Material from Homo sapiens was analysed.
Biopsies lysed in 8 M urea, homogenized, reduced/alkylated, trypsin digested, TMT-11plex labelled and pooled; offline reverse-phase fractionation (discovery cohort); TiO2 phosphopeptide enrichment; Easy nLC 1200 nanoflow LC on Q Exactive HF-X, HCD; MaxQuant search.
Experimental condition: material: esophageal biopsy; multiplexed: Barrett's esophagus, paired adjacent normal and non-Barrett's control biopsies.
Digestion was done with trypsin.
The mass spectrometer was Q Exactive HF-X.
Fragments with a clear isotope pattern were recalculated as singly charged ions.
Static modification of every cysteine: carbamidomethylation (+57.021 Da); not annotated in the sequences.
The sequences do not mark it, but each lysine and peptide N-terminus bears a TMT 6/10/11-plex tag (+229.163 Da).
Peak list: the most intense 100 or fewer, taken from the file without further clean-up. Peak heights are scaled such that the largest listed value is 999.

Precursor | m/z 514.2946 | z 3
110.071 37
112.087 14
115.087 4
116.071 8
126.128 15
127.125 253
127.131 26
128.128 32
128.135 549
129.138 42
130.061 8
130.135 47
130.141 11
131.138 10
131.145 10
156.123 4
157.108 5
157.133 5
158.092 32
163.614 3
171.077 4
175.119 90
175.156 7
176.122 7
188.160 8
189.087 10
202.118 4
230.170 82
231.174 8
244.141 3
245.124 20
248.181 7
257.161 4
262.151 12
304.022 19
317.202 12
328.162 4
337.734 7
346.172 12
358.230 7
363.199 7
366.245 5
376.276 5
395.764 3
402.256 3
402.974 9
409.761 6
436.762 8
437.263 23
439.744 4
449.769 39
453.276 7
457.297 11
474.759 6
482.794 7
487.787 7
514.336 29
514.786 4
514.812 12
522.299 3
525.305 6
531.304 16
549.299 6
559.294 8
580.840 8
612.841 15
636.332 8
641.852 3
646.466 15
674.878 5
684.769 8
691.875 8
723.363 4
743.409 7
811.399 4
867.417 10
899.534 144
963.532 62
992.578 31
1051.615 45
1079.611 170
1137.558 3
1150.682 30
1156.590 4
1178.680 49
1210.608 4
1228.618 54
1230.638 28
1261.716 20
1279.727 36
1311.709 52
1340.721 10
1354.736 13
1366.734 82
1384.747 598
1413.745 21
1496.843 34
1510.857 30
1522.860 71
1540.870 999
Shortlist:
1. SKGSSSSVTSR (99%)
Modifications: only the fixed ones | Calculated mass: 1539.8622 Da | Backbone bonds with an ion: 10 of 10 | Source protein: Desmin (DES, P17661) | Position in protein: 42-52 | Cleavage: one end was not made by the enzyme | Residues the ladder does not order: none
Fragment matches: 112.087 -> R-17 immonium, 126.128 -> tag reporter, 127.125 -> tag reporter, 127.131 -> tag reporter, 128.128 -> tag reporter, 128.135 -> tag reporter, 129.138 -> tag reporter, 130.135 -> tag reporter, 130.141 -> tag reporter, 131.138 -> tag reporter, 131.145 -> tag reporter, 157.108 -> y1-18, 158.092 -> y1-17, 175.119 -> y1, 176.122 -> y1 isotope, 230.170 -> tag ion, 231.174 -> tag ion isotope, 244.141 -> y2-18, 245.124 -> y2-17, 262.151 -> y2, 317.202 -> b1, 337.734 -> b2(2+), 346.172 -> y3-17, 363.199 -> y3, 366.245 -> b3(2+), 409.761 -> b4(2+), 453.276 -> b5(2+), 487.787 -> b6-18(2+), 531.304 -> b7-18(2+), 549.299 -> y5, 580.840 -> b8-18(2+), 612.841 -> y10(2+), 636.332 -> y6, 646.466 -> a2, 674.878 -> b10-18(2+), 723.363 -> y7, 867.417 -> y9, 992.578 -> b6, 1051.615 -> a7, 1079.611 -> b7, 1150.682 -> a8, 1178.680 -> b8, 1261.716 -> b9-18, 1279.727 -> b9, 1540.870 -> p